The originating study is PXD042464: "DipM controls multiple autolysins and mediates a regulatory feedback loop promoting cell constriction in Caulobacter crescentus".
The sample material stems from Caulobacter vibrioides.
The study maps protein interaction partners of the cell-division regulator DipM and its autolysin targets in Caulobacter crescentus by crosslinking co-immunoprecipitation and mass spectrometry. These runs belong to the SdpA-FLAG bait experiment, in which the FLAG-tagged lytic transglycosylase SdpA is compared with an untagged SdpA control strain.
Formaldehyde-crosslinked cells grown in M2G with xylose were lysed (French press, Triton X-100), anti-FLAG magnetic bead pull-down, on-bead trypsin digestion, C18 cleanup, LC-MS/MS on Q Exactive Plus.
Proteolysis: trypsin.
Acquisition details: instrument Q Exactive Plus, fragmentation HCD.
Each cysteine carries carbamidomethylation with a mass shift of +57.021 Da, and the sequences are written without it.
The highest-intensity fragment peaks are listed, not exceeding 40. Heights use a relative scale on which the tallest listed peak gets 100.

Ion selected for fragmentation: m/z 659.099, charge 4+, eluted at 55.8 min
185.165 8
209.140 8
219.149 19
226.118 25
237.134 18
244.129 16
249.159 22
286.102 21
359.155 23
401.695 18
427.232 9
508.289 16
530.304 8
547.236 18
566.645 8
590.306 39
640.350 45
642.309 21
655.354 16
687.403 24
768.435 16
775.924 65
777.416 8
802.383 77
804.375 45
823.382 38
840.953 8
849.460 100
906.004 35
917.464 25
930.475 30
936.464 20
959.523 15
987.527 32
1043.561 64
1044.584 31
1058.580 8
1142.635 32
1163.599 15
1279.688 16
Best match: DKDSTIYLFGTIHVLKPDTQWR (confident)
Modifications: none
Molecular formula: C121H185N31O35
Theoretical neutral mass: 2632.3649 Da
Matched intensity: 72%
Backbone bonds with an ion: 13 of 21
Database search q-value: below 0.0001
Protein match: TraB superfamily protein (CCNA_02312, A0A0H3CA42)
Species: Caulobacter vibrioides
Measured neutral mass: 2632.367 Da
Peak annotations: {"y4": 590.31, "y6": 802.38, "y6²⁺": 401.70, "y7": 930.48, "y8": 1043.56, "y9": 1142.64, "y10": 1279.69, "y10²⁺": 640.35, "y10³⁺": 427.23, "y13²⁺": 775.92, "y14²⁺": 849.46, "y14³⁺": 566.65, "y15²⁺": 906.00, "y16²⁺": 987.53, "b2": 244.13, "b3": 359.16, "b5": 547.24, "b7": 823.38, "b8": 936.46, "y14-NH3²⁺": 840.95, "b2-H2O": 226.12, "b6-H2O": 642.31, "int HV-CO": 209.14, "int HV": 237.13}